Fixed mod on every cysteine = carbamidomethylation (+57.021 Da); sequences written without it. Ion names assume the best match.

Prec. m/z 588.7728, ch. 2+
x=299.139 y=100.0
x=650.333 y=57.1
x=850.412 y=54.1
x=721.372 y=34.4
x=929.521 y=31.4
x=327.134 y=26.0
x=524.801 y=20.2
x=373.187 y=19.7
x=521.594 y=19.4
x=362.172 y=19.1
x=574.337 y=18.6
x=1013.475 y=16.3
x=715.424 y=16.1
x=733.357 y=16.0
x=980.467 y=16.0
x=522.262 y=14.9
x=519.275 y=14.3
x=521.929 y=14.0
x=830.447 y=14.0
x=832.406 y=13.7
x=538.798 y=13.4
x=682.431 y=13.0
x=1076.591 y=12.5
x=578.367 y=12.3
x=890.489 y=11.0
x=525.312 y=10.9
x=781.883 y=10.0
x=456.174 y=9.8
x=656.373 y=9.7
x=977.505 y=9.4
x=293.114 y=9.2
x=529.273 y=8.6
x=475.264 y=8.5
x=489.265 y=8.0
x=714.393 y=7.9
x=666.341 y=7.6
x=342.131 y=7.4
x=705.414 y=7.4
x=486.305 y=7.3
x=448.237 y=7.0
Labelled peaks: 299.139 -> a2; 650.333 -> y5; 850.412 -> y7; 721.372 -> y6; 327.134 -> b2; 373.187 -> int PFQ; 1013.475 -> y8; 832.406 -> y7-H2O; 456.174 -> b3; 293.114 -> int YE
Putative peptide: YYEAPFQMK - 0.99
Modifications: none; Monoisotopic mass: 1175.5321 Da; Intensity explained: 47%; Bond coverage: 4 of 8; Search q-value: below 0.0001; Taxon: Myxococcus xanthus; Order not fixed by the main ion series: P5-K9

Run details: organism=Myxococcus xanthus DK 1622. Sample conditions: strain: DK1622 background; material: cells. Enzyme used for proteolysis: trypsin. Fragmentation was carried out by HCD, with Orbitrap Exploris 480 as the instrument.